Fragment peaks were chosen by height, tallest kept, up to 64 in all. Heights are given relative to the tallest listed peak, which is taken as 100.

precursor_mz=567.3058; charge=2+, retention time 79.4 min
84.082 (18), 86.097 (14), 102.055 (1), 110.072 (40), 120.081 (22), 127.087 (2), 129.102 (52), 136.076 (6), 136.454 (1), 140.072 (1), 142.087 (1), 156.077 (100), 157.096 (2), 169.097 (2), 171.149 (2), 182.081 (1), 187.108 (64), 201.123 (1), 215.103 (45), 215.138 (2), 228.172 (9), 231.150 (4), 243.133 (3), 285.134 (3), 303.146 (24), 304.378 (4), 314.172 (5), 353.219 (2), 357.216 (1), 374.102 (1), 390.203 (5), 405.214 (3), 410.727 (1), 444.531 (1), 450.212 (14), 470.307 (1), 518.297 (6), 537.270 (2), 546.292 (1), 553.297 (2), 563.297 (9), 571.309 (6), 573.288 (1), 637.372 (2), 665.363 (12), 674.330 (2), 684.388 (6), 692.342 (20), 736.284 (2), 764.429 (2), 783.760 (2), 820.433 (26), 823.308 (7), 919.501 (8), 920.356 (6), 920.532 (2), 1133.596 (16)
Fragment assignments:
84.082: imm. K-17
86.097: imm. L/I
102.055: imm. E
110.072: imm. H
120.081: imm. F
156.077: y1
187.108: a2
215.103: b2
215.138: internal EI-28
228.172: internal VK
243.133: internal EI
285.134: y2-18
303.146: y2
314.172: b3
390.203: internal EIF
410.727: y6^2+
450.212: y3
518.297: internal KEIF
537.270: internal EIFF
553.297: b5-18
563.297: y4
571.309: b5
674.330: y5-18
684.388: b6
692.342: y5
820.433: y6
919.501: y7
1133.596: precursor
Matches:
* DVVKEIFFH (99%)
Modifications: none
Elemental formula: C55H80N12O14
Theoretical neutral mass: 1132.5917 Da
Error: +4.7 ppm
Bonds covered: 7 of 8
Taxon: Homo sapiens
Observed mass: 1132.597 Da
Order not shown by the fragments: D1-V2

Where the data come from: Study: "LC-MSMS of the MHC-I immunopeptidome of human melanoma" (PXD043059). Biological source: Homo sapiens. Data were acquired on peptides that had not been treated with a protease. Instrument: orbitrap.